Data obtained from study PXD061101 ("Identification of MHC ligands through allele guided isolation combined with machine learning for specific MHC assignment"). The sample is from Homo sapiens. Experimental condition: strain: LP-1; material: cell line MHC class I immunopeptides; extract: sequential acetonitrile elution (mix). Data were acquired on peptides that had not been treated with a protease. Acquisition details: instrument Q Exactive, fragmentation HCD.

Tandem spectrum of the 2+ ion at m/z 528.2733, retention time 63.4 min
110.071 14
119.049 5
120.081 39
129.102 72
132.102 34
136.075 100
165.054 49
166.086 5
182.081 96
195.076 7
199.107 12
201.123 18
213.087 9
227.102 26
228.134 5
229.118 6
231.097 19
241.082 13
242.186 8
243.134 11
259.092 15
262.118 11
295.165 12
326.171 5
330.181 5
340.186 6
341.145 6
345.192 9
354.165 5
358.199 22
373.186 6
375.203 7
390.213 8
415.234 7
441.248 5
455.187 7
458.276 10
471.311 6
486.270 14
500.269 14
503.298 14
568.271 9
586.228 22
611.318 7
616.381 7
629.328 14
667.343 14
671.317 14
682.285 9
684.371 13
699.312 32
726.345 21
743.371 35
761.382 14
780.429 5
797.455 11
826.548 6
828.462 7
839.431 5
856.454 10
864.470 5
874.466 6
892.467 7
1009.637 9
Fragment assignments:
m/z 182.081: y1
m/z 295.165: y2
m/z 684.371: y5
m/z 797.455: y6
m/z 259.092: b2
m/z 500.269: b4
m/z 761.382: b6
m/z 874.466: b7
m/z 667.343: y5-NH3
m/z 780.429: y6-NH3
m/z 241.082: b2-H2O
m/z 354.165: b3-H2O
m/z 629.328: b5-H2O
m/z 743.371: b6-H2O
m/z 856.454: b7-H2O
m/z 231.097: a2
m/z 228.134: int(NL)
m/z 242.186: int(IK)
m/z 243.134: int(EI)
m/z 262.118: int(FN)
m/z 375.203: int(FNL)
m/z 390.213: int(KFN)
m/z 503.298: int(IKFN)
m/z 120.081: imm. F
m/z 136.075: imm. Y
Candidates:
1) EEIKFNLY 99%
Modified residues: none
Elemental formula: C50H74N10O15
Calculated monoisotopic mass: 1054.5335 Da
Mass error: -1.4 ppm
Cleavages seen: 5 of 7
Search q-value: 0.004
From protein: Intraflagellar transport protein 81 homolog (IFT81, Q8WYA0)
Position in protein: 268-275
Observed mass: 1054.532 Da
Stretches of unproven order: F5-N6